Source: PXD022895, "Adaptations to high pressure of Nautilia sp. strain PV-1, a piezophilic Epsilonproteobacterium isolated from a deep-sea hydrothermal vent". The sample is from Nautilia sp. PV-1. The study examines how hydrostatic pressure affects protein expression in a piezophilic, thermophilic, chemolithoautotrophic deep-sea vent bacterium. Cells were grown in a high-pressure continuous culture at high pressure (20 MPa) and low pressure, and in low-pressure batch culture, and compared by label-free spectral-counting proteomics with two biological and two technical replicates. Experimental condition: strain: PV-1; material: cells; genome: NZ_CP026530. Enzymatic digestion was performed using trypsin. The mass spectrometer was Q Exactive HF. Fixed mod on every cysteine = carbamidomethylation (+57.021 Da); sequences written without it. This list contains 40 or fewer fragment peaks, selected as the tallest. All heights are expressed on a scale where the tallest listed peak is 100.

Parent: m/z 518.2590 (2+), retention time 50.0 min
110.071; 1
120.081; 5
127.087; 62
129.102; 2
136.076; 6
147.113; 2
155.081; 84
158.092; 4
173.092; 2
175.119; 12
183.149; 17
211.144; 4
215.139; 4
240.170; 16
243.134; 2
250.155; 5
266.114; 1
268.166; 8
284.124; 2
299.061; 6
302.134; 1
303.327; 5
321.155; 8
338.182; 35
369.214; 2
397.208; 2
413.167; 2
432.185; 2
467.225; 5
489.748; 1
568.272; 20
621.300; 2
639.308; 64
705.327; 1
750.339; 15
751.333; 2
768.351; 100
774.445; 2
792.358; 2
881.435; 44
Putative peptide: GPIEATEYR
Confidence in the match: confident
PTMs: none; Chemical formula: C45H70N12O16; Calculated monoisotopic mass: 1034.5033 Da; Mass error: +0.2 ppm; Bond coverage: 8 of 8; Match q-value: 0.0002; Measured neutral mass: 1034.503 Da; Order not shown by the fragments: none
Labelled peaks: 768.351 -> y6, 155.081 -> b2, 639.308 -> y5, 127.087 -> a2, 881.435 -> y7, 338.182 -> y2, 568.272 -> y4, 183.149 -> int PI-CO, 240.170 -> a3, 750.339 -> y6-H2O, 175.119 -> y1, 268.166 -> b3, 321.155 -> y2-NH3, 136.076 -> Imm-Y, 250.155 -> b3-H2O, 467.225 -> y3, 211.144 -> int PI, 158.092 -> y1-NH3, 215.139 -> int IE-CO, 397.208 -> b4, 173.092 -> int AT, 284.124 -> int EAT-H2O, 621.300 -> y5-H2O, 369.214 -> a4, 243.134 -> int IE, 489.748 -> y8++, 302.134 -> int EAT